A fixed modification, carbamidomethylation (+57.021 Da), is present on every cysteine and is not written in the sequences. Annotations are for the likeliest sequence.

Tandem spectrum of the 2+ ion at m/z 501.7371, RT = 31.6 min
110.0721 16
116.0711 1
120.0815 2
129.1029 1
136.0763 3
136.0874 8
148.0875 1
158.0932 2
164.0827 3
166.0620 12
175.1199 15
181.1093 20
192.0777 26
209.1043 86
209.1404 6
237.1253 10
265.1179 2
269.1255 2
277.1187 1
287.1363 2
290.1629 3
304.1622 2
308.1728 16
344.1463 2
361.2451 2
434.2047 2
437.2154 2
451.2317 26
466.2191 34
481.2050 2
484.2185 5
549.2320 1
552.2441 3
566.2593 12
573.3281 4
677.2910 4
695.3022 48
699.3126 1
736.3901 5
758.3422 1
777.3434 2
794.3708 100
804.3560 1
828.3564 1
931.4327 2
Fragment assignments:
  110.0721 immonium H
  120.0815 immonium F
  158.0932 y1-NH3
  175.1199 y1
  181.1093 a2
  209.1043 b2
  277.1187 internal FE
  287.1363 y2-NH3
  290.1629 b3-H2O
  304.1622 y2
  308.1728 b3
  344.1463 internal VED
  434.2047 y3-NH3
  437.2154 b4
  451.2317 y3
  466.2191 y7^2+
  481.2050 internal HVED
  549.2320 y4-NH3
  552.2441 b5
  566.2593 y4
  677.2910 y5-H2O
  695.3022 y5
  699.3126 b6
  777.3434 y6-NH3
  794.3708 y6
  828.3564 b7
  931.4327 y7
What it could be: {"AHVEDFER": "99%"}
Modifications: none
Chemical formula: C43H63N13O15
Precursor mass error: +3.0 ppm
Matched intensity: 81%
Bonds covered: 7 of 7
Protein: Inositol polyphosphate 5-phosphatase OCRL (OCRL, Q01968)
Protein positions: 378-385
Species: Homo sapiens
Measured neutral mass: 1001.460 Da

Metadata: The sample material stems from Homo sapiens. The fragments were produced by HCD.